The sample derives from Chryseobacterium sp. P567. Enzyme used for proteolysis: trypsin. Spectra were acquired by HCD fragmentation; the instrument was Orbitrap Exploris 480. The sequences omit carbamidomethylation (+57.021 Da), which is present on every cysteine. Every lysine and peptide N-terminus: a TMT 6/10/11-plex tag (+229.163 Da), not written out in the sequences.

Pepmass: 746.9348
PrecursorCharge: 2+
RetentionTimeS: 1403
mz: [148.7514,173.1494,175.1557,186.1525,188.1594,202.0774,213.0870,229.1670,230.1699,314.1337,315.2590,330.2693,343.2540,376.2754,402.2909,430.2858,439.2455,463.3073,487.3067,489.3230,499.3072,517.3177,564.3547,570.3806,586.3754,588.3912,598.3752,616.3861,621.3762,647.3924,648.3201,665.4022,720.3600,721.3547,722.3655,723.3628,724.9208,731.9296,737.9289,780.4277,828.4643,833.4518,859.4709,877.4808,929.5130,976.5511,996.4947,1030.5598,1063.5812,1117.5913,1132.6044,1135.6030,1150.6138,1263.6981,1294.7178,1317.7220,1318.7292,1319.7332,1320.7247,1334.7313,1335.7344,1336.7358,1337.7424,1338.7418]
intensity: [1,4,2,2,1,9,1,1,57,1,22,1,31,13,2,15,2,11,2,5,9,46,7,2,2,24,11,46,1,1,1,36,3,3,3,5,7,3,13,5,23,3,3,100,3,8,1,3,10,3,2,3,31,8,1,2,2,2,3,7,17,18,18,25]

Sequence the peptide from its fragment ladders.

The uncharged mass of the precursor at m/z 746.9348 (2+) is 1491.855 Da.

Series: y; read from: C-terminus; start: water plus a proton (19.018):
y1 376.2754: +357.2576 = K(+229.16)
y2 463.3073: +87.0319 = S
y3 564.3547: +101.0474 = T
y4 665.4022: +101.0475 = T
y5 780.4277: +115.0255 = D
y6 877.4808: +97.0531 = P
y7 976.5511: +99.0703 = V
y8 1063.5812: +87.0301 = S
y9 1150.6138: +87.0326 = S
Last y ion to MH+: 342.25 = L/I with the terminal +229.16

We read the b series from the N-terminus, starting from a proton (1.007):
b1 343.2540: +342.2467 = L/I with the terminal +229.16
b2 430.2858: +87.0318 = S
b3 517.3177: +87.0319 = S
b4 616.3861: +99.0684 = V
b6 828.4643: +212.0782 = maybe D + P; order not shown
b7 929.5130: +101.0487 = T
b8 1030.5598: +101.0468 = T
b9 1117.5913: +87.0315 = S
What is left from the last b ion to MH+ less water: 357.26 = K(+229.16)

ISSVPDTTSK matches; calculated mass 1491.855 Da. The mass differences alone cannot distinguish L from I.

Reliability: confident, 99%
Explained peaks:
213.0870,PD internal
230.1699,tag ion
314.1337,PDT internal
315.2590,a1
343.2540,b1
376.2754,y1
402.2909,a2
430.2858,b2
439.2455,y6²⁺
463.3073,y2
489.3230,a3
499.3072,b3-H2O
517.3177,b3
564.3547,y3
588.3912,a4
598.3752,b4-H2O
616.3861,b4
647.3924,y4-H2O
665.4022,y4
737.9289,p-H2O²⁺
780.4277,y5
828.4643,b6
859.4709,y6-H2O
877.4808,y6
929.5130,b7
976.5511,y7
1030.5598,b8
1063.5812,y8
1117.5913,b9
1132.6044,y9-H2O
1150.6138,y9